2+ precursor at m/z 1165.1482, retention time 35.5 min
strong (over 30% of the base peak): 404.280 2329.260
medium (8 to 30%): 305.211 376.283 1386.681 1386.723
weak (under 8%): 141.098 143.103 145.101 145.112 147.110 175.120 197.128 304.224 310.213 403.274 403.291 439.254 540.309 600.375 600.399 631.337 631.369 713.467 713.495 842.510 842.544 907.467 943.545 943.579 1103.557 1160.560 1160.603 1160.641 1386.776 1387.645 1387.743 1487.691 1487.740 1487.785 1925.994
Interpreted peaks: y1 175.120, y8 907.467, y11 1160.603, y13 1386.681, y14 1487.740, y18 1925.994, b1 404.280, b3 600.399, b4 713.495, b5 842.544, b6 943.579, a1 376.283, p 2329.260, internal-PVL 310.213, internal-PVLE 439.254, tag ion 305.211
Suggested sequence: (itraq8)-VPVLETPEGPVFESNAIAR [0.90]
Modified residues: an iTRAQ 8-plex tag on the N-terminus
Formula: C98[13C]7H169N26[15N]O32
Calculated monoisotopic mass: 2328.2632 Da
Error: +8.0 ppm
Matched intensity: 78%
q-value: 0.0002
Observed mass: 2328.282 Da

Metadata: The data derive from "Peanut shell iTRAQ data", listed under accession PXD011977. Taxonomy: Arachis hypogaea. The sample: run type: fraction series; material: shell; extract: high-pH reversed-phase peptide fraction; itraq channels: mixed treatment conditions. Proteins were proteolysed with trypsin. The peptides were measured on TripleTOF 5600.